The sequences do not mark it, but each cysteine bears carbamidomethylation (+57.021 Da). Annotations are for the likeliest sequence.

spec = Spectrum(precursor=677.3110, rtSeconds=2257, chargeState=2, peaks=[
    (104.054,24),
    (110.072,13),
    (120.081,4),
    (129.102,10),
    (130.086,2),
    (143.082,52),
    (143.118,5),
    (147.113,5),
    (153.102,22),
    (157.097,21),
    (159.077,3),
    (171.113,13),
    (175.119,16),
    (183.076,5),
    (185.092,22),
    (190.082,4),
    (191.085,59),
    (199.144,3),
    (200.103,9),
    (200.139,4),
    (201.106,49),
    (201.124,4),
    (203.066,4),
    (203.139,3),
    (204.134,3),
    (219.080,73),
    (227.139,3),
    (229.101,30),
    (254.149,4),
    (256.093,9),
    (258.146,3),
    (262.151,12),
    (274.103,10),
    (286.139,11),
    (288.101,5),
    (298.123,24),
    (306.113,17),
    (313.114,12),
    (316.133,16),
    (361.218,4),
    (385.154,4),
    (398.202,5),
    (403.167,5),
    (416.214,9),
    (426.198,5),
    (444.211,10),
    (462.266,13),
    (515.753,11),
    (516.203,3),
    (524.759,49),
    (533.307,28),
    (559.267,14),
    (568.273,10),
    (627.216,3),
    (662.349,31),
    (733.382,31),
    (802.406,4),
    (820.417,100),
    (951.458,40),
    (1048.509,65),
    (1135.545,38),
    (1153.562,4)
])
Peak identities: 175.119 (y1); 262.151 (y2); 361.218 (y3); 462.266 (y4); 533.307 (y5); 662.349 (y6); 733.382 (y7); 820.417 (y8); 951.458 (y9); 1048.509 (y10); 524.759 (y10²⁺); 1135.545 (y11); 568.273 (y11²⁺); 219.080 (b2); 306.113 (b3); 403.167 (b4); 802.406 (y8-H2O); 515.753 (y10-H2O²⁺); 559.267 (y11-H2O²⁺); 288.101 (b3-H2O); 385.154 (b4-H2O); 516.203 (b5-H2O); 191.085 (a2); 157.097 (int(SP-CO)); 159.077 (int(SA)); 185.092 (int(SP)); 201.106 (int(PM-CO)); 201.124 (int(TV)); 229.101 (int(PM)); 298.123 (int(MSP-H2O)); 316.133 (int(MSP)); 104.054 (Imm-M)
Hits:
#1 SMSPMSAEATVSR | confident
Modified residues: none
Cleavages seen: 11 of 12
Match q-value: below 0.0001
Protein match: Lon protease (lon, A1B832)
Residues: 278-290
Organism: Paracoccus denitrificans
Stretches of unproven order: S1-M2

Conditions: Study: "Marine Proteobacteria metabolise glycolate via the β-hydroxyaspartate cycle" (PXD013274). Material from Paracoccus denitrificans PD1222 was analysed. Sample conditions: strain: PD1222; material: cells; time: mid-exponential phase; extract: SDS lysate, tryptic peptides (SP3). Cleavage enzyme: trypsin. The mass spectrometer was Q Exactive.